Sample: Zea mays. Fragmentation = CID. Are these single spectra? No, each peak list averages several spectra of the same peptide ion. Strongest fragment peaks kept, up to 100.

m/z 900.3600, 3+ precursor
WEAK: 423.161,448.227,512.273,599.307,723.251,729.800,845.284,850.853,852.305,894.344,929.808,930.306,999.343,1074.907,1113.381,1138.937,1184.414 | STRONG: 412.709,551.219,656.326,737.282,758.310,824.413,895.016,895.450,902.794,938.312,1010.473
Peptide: MYQGAGEDM(ox)GGAGGM(ox)DEDAPAGSGGPGPK, probability 0.99
Calculated monoisotopic mass: 2698.0581 Da | Share of listed intensity explained: 81% | Bonds covered: 14 of 28 | Stretches of unproven order: M1-Q3, G4-A5, G6-E7, G14-E17, P20-A21, G24-K29
Ions assigned: [(412.709, "y10(2+)"), (423.161, "b3"), (448.227, "y11(2+)"), (512.273, "y6"), (551.219, "b5"), (599.307, "y7"), (656.326, "y8"), (729.800, "y16(2+)"), (737.282, "b7"), (758.310, "y17(2+)"), (824.413, "y10"), (850.853, "y20(2+)"), (852.305, "b8"), (894.344, "prec-H2O(3+)"), (895.450, "y11"), (999.343, "b9"), (1010.473, "y12"), (1074.907, "y24(2+)"), (1113.381, "b11"), (1138.937, "y26(2+)"), (1184.414, "b12")]